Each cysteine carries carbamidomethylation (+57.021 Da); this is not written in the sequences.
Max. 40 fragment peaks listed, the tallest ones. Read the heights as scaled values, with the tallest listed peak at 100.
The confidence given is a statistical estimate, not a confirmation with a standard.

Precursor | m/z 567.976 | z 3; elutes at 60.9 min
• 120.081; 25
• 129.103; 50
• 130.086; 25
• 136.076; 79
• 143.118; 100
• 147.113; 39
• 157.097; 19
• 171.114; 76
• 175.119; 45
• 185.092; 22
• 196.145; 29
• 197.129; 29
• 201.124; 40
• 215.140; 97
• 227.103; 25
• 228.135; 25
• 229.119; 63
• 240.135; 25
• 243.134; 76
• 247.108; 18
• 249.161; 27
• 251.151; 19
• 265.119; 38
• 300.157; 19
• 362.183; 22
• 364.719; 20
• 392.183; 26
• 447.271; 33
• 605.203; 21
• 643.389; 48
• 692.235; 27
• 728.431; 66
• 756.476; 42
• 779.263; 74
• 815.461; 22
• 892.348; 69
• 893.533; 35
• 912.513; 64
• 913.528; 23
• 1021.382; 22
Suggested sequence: VAVEYLDPSPEVQKK
Assignment confidence: 0.90
Mods: none
Chemical formula: C77H124N18O25
Theoretical neutral mass: 1700.8985 Da
Bond coverage: 5 of 14
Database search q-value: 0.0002
Taxon: Homo sapiens
Measured neutral mass: 1700.906 Da
Order not shown by the fragments: V1-A2, V3-D7, P10-K14
Annotated peaks: 147.113 = y1, 728.431 = y6, 364.719 = y6^2, 815.461 = y7, 912.513 = y8, 171.114 = b2, 129.103 = y1-18, 130.086 = y1-17, 143.118 = a2, 300.157 = int(AVE), 392.183 = int(VEY), 136.076 = Y immonium

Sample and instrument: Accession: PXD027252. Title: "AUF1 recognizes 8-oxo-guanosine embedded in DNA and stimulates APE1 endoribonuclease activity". The sample derives from Homo sapiens. Enzyme used for proteolysis: trypsin. Instrument: Q Exactive (fragmentation by HCD).